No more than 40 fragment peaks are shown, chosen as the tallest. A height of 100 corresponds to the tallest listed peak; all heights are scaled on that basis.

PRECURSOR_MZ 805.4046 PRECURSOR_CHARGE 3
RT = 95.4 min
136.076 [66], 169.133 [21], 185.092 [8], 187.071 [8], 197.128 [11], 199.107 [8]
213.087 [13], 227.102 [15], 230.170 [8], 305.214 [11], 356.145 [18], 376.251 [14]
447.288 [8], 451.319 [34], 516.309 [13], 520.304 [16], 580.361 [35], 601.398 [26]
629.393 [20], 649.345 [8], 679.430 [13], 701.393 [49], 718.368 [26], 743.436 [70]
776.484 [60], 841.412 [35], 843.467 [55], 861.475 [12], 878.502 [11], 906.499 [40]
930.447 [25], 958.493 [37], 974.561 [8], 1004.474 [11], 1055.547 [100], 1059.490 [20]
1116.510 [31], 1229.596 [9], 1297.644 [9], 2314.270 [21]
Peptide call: [+304.2071]-AAS[+79.9663]LNYLNQPN[+0.9840]AAPLQTSR
Match probability: 90%
Also possible: nothing close
Formula: C95[13C]7H166N27[15N]2O36P
Precursor error: -1.8 ppm
Matched intensity: 56%
Protein match: Kinesin light chain 4 (Klc4, Q5PQM2)
Taxon: Rattus norvegicus
Observed mass: 2413.192 Da
Order not fixed by the main ion series: S3-N5, N8-Q9, P14-R19
Annotated peaks:
136.076: imm(Y)
185.092: PN[+0.9840]-CO internal
187.071: N[+0.9840]A internal
213.087: PN[+0.9840] internal
305.214: whole tag
376.251: b1
447.288: b2
516.309: b3-H3PO4
629.393: b4-H3PO4
701.393: y6
743.436: b5-H3PO4
841.412: b5
843.467: y8
906.499: b6-H3PO4
958.493: y9
1004.474: b6
1055.547: y10
1297.644: y12

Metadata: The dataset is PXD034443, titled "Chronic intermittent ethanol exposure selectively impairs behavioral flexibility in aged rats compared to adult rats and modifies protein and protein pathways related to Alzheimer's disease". Sample organism: Rattus norvegicus. The sample: material: hippocampus; time: aged (70 weeks old at start); extract: phosphopeptide enrichment; tmt mix: ethanol gavage and water gavage rats; fraction: 11. The proteins underwent trypsin digestion. MS used: Q Exactive HF.